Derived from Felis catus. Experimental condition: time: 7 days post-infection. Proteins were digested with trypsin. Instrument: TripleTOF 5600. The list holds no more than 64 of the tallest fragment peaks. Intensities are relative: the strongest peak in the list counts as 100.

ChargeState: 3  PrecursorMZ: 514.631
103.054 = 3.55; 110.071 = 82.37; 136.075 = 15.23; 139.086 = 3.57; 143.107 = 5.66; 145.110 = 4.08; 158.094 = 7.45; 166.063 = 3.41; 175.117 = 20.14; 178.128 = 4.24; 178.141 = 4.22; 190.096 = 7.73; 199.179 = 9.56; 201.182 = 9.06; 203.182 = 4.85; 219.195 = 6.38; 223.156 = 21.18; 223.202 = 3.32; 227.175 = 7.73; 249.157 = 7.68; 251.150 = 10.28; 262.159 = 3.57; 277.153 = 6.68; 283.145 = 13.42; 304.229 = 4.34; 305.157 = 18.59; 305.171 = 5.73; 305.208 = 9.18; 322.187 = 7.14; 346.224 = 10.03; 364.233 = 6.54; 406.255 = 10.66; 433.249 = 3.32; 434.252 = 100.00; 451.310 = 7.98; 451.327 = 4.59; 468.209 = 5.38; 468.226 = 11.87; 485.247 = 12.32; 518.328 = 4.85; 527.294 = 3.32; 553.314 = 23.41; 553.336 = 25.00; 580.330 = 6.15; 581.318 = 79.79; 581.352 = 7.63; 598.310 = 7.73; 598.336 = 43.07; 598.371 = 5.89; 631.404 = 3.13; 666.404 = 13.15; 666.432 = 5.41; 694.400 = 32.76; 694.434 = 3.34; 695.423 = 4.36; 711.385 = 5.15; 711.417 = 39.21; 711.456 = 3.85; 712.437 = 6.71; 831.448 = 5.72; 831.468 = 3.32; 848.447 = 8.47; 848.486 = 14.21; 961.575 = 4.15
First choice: [iTRAQ8plex]-EFIHILYFR (very strong, 99%)
Monoisotopic mass: 1540.8709 Da
Matched intensity: 73%
Bonds covered: 8 of 8
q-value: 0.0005
Protein: Actin related protein 10 (ACTR10, A0ABI7XXD6)
Measured neutral mass: 1540.871 Da
Stretches of unproven order: none
Fragment assignments:
m/z 434.252: b1
m/z 110.071: immonium H
m/z 581.318: b2
m/z 598.336: y4
m/z 711.417: y5
m/z 694.400: b3
m/z 553.336: a2
m/z 223.156: int. IH-CO
m/z 175.117: y1
m/z 305.157: y2-NH3
m/z 136.075: immonium Y
m/z 848.486: y6
m/z 666.404: a3
m/z 485.247: y3
m/z 468.226: y3-NH3
m/z 406.255: a1
m/z 251.150: int. IH
m/z 199.179: int. IL-CO
m/z 227.175: int. IL
m/z 249.157: int. LY-CO
m/z 158.094: y1-NH3
m/z 322.187: y2
m/z 277.153: int. LY
m/z 364.233: int. IHI
m/z 831.448: y6-NH3
m/z 961.575: y7
m/z 527.294: int. HILY
m/z 831.468: b4